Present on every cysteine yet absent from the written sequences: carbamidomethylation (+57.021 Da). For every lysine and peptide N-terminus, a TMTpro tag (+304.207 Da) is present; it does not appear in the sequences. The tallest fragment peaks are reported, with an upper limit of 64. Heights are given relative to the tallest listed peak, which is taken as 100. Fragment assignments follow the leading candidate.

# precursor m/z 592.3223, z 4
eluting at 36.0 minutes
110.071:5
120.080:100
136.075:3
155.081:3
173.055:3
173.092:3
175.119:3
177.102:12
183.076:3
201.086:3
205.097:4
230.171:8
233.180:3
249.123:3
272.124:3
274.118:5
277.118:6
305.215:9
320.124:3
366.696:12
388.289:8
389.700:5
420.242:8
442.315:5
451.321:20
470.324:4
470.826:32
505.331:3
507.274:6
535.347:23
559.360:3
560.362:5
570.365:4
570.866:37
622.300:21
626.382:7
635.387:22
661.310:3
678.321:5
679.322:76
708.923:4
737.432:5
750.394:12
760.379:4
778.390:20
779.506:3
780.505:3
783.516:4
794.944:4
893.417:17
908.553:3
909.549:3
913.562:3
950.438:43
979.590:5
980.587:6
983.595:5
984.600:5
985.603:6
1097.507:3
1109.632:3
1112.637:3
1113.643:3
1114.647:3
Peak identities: 451.32 y1 +K | 442.32 y2++ +K | 470.83 y3++ +G | 535.35 y4++ +E | 570.87 y5++ +A | 635.39 y6++ +E | 708.92 y7++ +F | 737.43 y8++ +G | 794.94 y9++ +D | 420.24 b1 +D | 507.27 b2 +S | 622.30 b3 +D | 679.32 b4 +G | 778.39 b5 +V | 893.42 b6 +D | 950.44 b7 +G | 1097.51 b8 +F | 626.38 y6-H2O++ | 661.31 b4-H2O | 760.38 b5-H2O | 750.39 a5 | 173.06 int(DG) | 173.09 int(EA-CO) | 177.10 int(GF-CO) | 183.08 int(EA-H2O) | 201.09 int(EA) | 205.10 int(GF) | 249.12 int(FE-CO) | 272.12 int(DGV) | 277.12 int(FE) | 320.12 int(DGF) | 120.08 imm(F) | 305.22 tag ion
Peptide call: DSDGVDGFEAEGKK
Certainty: 0.99
PTMs: only the fixed ones
Chemical formula: C84[13C]21H167N19[15N]6O35
Monoisotopic mass: 2365.2583 Da
Source protein: Zinc finger RNA-binding protein (ZFR, Q96KR1)
Protein's organism: Homo sapiens
Precursor neutral mass: 2365.260 Da

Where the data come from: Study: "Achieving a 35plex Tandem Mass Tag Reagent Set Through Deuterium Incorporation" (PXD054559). The sample material stems from Homo sapiens. Conditions of this sample: material: cells. Proteolysis was carried out with trypsin. Fragmentation | HCD.